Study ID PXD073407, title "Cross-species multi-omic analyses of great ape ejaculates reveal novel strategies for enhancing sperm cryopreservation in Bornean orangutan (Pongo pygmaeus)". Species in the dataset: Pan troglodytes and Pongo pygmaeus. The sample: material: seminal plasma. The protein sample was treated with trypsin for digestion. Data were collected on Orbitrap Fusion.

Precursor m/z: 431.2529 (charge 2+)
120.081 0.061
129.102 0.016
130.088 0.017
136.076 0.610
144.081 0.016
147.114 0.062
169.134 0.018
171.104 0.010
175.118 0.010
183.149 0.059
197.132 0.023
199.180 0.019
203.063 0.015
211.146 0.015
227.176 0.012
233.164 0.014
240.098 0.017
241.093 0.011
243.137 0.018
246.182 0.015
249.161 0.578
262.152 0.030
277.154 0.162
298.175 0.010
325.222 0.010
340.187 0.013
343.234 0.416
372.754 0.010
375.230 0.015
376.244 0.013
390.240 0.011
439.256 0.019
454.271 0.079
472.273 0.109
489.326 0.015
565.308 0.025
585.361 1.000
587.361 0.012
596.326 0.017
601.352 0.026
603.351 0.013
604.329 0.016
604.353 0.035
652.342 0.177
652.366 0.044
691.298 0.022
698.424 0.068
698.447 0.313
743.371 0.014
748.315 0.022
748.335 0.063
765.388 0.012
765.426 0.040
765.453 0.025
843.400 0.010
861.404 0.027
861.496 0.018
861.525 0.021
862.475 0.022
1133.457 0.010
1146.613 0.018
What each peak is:
mz,ion
129.102,y1-H2O
130.088,y1-NH3
136.076,immonium Y
147.114,y1
199.180,internal-LI-CO
227.176,internal-LI
243.137,internal-IE
246.182,y2
249.161,a2
277.154,b2
325.222,y3-H2O
340.187,internal-IEP
343.234,y3
390.240,b3
439.256,internal-IEPV
454.271,y4-H2O
472.273,y4
585.361,y5
698.447,y6
Possible peptides:
1) YLIEPVK, 99%
Mods: none; Elemental formula: C42H68N8O11; Bond coverage: 6 of 6; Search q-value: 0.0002; Measured neutral mass: 860.491 Da; Order not fixed by the main ion series: none